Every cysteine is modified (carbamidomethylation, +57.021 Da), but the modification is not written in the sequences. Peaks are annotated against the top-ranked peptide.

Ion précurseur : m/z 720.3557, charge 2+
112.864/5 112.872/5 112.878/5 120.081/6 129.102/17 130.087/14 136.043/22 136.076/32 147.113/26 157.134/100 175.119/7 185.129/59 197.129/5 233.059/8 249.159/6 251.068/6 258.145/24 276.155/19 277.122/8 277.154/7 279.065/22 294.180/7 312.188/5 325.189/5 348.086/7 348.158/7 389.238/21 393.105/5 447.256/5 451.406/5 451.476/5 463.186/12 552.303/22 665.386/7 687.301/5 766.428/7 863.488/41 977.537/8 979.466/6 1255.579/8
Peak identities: {"y1+ +K": 147.113, "y2+ +E": 276.155, "y3+ +L": 389.238, "y4+ +Y": 552.303, "y5+ +L": 665.386, "y6+ +T": 766.428, "y7+ +P": 863.488, "y8+ +N": 977.537, "y10+ +M[+31.9898]D": 1255.579, "b2+ +AL": 185.129, "b3+ +M[+31.9898]": 348.158, "b4+ +D": 463.186, "y1-H2O+": 129.102, "y1-NH3+": 130.087, "y2-H2O+": 258.145, "a2+": 157.134, "internal LY-CO": 249.159, "internal M[+31.9898]D-CO": 251.068, "internal LM[+31.9898]": 277.122, "internal LY": 277.154, "internal M[+31.9898]D": 279.065, "internal M[+31.9898]DN": 393.105, "imm. Y": 136.076}
Top hit: ALM[+31.9898]DNPTLYLEK
Match probability: 0.90
Mods: dioxidation on M3 | Elemental formula: C63H102N14O22S | Calculated mass: 1438.7014 Da | Mass error: -3.1 ppm | Intensity explained: 81% | Protein: Transcription initiation factor TFIID subunit 6 (TAF6, P49848) | Precursor neutral mass: 1438.697 Da | Stretches of unproven order: A1-L2

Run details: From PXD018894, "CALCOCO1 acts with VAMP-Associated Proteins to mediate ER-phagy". The sample material stems from Homo sapiens. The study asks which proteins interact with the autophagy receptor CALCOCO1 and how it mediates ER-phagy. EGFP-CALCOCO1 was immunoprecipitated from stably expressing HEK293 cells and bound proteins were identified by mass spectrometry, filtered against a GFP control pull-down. The sample: strain: Flp-In T-REx HEK293; material: cell lysate; genotype: stable expression of EGFP-CALCOCO1; treatment: bait: EGFP-CALCOCO1; extract: GFP immunoprecipitate. Enzymatic digestion was performed using trypsin. Spectra were recorded on Q Exactive using HCD fragmentation.